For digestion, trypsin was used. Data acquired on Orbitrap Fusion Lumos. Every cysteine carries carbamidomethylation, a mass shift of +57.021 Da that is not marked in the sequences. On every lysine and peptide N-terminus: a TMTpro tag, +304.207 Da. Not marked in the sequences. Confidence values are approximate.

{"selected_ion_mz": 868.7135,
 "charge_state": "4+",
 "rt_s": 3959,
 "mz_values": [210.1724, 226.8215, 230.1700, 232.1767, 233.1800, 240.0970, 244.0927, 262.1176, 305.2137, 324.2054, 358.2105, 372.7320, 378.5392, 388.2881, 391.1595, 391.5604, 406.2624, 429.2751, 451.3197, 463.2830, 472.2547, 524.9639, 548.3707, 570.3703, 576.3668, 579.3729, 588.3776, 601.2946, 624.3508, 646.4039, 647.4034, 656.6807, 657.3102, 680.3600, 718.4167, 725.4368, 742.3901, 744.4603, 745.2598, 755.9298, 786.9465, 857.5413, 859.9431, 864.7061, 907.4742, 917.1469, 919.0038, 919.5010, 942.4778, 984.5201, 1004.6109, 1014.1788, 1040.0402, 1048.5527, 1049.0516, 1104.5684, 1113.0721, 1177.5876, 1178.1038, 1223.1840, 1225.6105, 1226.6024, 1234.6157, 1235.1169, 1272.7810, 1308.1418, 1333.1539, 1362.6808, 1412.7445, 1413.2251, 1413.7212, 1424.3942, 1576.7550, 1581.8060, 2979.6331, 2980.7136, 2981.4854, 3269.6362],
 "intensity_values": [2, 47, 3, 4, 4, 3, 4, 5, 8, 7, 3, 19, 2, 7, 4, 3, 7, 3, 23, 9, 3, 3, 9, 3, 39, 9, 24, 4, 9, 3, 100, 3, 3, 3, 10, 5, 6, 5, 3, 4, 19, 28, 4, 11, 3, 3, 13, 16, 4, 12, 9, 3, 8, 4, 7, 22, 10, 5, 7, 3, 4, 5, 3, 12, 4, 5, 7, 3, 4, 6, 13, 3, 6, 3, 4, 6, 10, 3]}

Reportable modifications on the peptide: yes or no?
No, there is none to report.

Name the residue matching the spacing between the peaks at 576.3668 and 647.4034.
The spacing comes out at 71.0366. That corresponds to alanine (A), residue mass 71.0371.

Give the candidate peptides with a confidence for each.
  TGIAPLFNEEQMTYHYDKHHK, very strong

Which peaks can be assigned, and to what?
244.0927 -> int. NE | 262.1176 -> int. FN | 305.2137 -> tag ion | 358.2105 -> int. PLF | 391.1595 -> int. FNE | 406.2624 -> b1 | 451.3197 -> y1 | 463.2830 -> b2 | 472.2547 -> int. PLFN | 524.9639 -> y7^3+ | 548.3707 -> a3 | 570.3703 -> y2-H2O | 576.3668 -> b3 | 579.3729 -> y4^2+ | 588.3776 -> y2 | 601.2946 -> int. PLFNE | 647.4034 -> b4 | 656.6807 -> y10^3+ | 718.4167 -> y6^2+ | 725.4368 -> y3 | 742.3901 -> y12^3+ | 744.4603 -> b5 | 786.9465 -> y7^2+ | 857.5413 -> b6 | 919.0038 -> y9^2+ | 919.5010 -> y9^2+ isotope | 942.4778 -> y17^3+ | 984.5201 -> y10^2+ | 1004.6109 -> b7 | 1040.0402 -> y11-NH3^2+ | 1048.5527 -> y11^2+ | 1049.0516 -> y11^2+ isotope | 1104.5684 -> y12-NH3^2+ | 1113.0721 -> y12^2+ | 1177.5876 -> y13^2+ | 1225.6105 -> y14-H2O^2+ | 1234.6157 -> y14^2+ | 1308.1418 -> y15^2+ | 1413.2251 -> y17^2+ | 1413.7212 -> y17^2+ isotope

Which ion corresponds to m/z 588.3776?
m/z 588.3776 is labelled y2, which refers to the last 2 residues (HK), charge 1+.

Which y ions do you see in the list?
y1, y2, y3, y4, y6, y7, y9, y10, y11, y12, y13, y14, y15 and y17.

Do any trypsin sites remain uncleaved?
No cut occurred after K18, so the count is 1.

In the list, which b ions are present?
b1, b2, b3, b4, b5, b6 and b7.